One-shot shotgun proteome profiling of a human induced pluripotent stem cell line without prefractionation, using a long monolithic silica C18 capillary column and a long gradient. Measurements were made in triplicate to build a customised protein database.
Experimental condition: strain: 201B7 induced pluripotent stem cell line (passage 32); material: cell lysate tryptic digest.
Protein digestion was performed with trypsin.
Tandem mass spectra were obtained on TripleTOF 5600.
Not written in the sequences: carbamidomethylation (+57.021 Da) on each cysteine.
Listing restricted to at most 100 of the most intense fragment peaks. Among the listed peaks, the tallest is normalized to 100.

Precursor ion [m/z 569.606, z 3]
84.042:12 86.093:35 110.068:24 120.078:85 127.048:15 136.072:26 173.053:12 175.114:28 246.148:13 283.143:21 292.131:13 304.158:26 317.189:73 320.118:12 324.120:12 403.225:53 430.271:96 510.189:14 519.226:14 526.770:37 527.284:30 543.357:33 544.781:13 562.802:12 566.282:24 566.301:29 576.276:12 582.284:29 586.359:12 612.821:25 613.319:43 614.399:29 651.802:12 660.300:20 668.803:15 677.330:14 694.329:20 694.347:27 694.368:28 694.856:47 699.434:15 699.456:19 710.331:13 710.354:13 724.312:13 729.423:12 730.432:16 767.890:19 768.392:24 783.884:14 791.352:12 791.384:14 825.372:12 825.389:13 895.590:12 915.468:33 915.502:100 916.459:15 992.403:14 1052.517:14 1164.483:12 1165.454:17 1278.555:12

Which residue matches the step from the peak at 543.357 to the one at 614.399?
The interval measures 71.042 and matches alanine (A), residue mass 71.037.

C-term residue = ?
R, that is, arginine.

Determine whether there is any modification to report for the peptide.
No modifications to list.

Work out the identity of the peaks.
mz,ion
175.114,y1
317.189,y3
430.271,y4
543.357,y5
614.399,y6
729.423,y7
915.502,y9
526.770,y10++
612.821,y12++
694.347,y13++
767.890,y14++
825.389,y15++
173.053,b2
320.118,b3
292.131,a3
84.042,imm. E-H2O
86.093,imm. L/I
110.068,imm. H
120.078,imm. F
136.072,imm. Y
768.392,y14++ 13C

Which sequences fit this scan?
#1 GDFYTAHGEDALLAAR	secure

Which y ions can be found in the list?
y1, y3, y4, y5, y6, y7, y9, y10, y12, y13, y14 and y15.